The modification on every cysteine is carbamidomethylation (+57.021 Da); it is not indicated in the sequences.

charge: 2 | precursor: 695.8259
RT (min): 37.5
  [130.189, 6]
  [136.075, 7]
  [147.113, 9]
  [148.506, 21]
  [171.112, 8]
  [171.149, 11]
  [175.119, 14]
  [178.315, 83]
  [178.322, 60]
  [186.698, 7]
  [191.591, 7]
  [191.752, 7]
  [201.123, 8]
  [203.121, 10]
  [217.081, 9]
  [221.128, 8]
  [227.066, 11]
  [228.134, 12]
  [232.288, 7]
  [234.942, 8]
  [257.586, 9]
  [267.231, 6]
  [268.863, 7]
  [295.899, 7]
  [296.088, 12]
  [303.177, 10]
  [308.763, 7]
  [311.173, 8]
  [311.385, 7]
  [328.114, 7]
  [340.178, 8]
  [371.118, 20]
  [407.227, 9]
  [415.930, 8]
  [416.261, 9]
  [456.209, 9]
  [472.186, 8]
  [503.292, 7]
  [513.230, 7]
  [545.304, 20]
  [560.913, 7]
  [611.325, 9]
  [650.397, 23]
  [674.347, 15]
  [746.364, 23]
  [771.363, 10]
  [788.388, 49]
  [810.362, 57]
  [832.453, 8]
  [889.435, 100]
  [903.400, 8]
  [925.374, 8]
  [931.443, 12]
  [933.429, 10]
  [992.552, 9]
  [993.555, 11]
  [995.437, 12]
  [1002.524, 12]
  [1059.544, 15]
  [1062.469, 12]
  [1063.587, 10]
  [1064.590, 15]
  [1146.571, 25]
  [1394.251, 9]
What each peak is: y1 at 175.12, y2 at 303.18, y3 at 416.26, y4 at 545.30, y5 at 674.35, y6 at 788.39, y7 at 889.44, y8 at 1002.52, y9 at 1059.54, y10 at 1146.57, y6-NH3 at 771.36, b2-H2O at 227.07, b4-H2O at 371.12, a2 at 217.08
Hits:
  EDSGLTNEELQR (confident)
Mods: none | Chemical formula: C55H91N17O25 | Bond coverage: 10 of 11 | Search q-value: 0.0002

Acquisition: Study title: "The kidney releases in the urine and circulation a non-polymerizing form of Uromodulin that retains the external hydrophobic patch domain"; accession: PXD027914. Sample conditions: organism: Homo sapiens; method: Orbitrap Fusion Lumos, trypsin digest, EThcD. Proteolytic enzyme: trypsin. The spectra were recorded with HCD fragmentation.